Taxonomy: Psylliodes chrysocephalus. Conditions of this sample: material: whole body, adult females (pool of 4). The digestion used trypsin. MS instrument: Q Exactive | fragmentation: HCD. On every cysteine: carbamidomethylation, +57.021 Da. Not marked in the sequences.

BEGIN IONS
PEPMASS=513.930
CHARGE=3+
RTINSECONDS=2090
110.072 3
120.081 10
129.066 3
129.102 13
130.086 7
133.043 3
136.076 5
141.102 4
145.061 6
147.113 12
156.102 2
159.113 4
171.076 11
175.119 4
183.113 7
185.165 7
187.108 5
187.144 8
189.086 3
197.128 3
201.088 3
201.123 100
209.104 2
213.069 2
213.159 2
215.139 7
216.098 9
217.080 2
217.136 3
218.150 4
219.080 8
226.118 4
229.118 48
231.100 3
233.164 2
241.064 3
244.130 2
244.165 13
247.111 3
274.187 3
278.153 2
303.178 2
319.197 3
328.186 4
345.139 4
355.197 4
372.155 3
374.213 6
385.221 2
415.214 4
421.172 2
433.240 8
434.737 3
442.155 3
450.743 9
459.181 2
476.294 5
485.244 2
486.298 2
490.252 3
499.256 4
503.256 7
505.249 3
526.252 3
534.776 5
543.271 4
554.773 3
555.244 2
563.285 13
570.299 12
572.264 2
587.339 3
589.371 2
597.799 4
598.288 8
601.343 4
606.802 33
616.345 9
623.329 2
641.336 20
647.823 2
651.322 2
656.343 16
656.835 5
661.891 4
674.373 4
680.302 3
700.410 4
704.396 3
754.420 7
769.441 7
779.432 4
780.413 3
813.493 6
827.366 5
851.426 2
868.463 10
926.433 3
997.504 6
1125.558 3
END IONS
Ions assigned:
ion	m/z
a2	201.123
b2	229.118
y12++	606.802
y6	641.336
y11++	563.285
y1-H2O	129.102
y1	147.113
y5	570.299
y8	868.463
int(NT)	216.098
y12-NH3++	598.288
y4	433.240
y7	754.420
int(LV-CO)	185.165
y1-NH3	130.086
int(SG)	145.061
y9	997.504
y10++	534.776
int(VS)	187.108
b3	328.186
y12-H2O++	597.799
int(SGAE)	345.139
int(VS-CO)	159.113
y9++	499.256
b4	415.214
int(VSG-H2O)	226.118
y2	218.150
b6	543.271
y3	319.197
y9-H2O++	490.252
int(AE)	201.088
y8++	434.737
y11	1125.558
immonium H	110.072
int(GA)	129.066
y11-NH3++	554.773
int(VSG)	244.130
y13-NH3++	647.823
y6-H2O	623.329
int(AH)	209.104
int(LV)	213.159
Proposed sequence: DLVSGAENLAHNTAK
Reliability: 0.99
Chemical formula: C64H106N20O24
Calculated monoisotopic mass: 1538.7689 Da
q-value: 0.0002
Protein match: Uncharacterized protein (PSYICH_LOCUS7382, A0A9P0GE83)
Order not fixed by the main ion series: D1-L2